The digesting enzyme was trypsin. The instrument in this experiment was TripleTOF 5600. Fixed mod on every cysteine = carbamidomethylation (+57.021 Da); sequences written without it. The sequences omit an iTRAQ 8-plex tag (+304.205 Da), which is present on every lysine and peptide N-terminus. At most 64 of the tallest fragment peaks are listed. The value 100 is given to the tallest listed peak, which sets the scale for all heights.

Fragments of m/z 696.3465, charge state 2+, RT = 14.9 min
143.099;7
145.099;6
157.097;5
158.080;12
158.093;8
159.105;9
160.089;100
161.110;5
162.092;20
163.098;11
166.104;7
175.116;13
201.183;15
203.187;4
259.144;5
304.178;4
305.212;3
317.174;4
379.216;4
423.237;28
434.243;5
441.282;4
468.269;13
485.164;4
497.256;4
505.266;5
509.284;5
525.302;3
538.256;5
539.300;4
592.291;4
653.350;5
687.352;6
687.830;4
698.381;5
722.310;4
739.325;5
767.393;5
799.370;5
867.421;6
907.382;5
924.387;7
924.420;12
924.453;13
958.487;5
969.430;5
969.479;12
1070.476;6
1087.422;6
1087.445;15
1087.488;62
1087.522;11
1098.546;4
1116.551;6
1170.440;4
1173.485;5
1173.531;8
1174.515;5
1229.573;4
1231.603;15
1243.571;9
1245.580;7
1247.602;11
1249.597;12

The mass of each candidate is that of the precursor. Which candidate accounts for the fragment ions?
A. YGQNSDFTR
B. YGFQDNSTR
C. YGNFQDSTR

Candidate A: YGQNSDFTR. Compare the matched b and y ions: 9 for A, 4 for B and 4 for C.

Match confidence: near certain
Interpreted peaks: y1-NH3 = 158.093, y1 = 175.116, y2-NH3 = 259.144, cleaved tag = 305.212, y3 = 423.237, b1 = 468.269, b2 = 525.302, y4 = 538.256, b3 = 653.350, precursor-H2O 2+ = 687.352, precursor-NH3 2+ = 687.830, y6-NH3 = 722.310, y6 = 739.325, b4 = 767.393, y8-NH3 = 907.382, y8 = 924.420, b6 = 969.430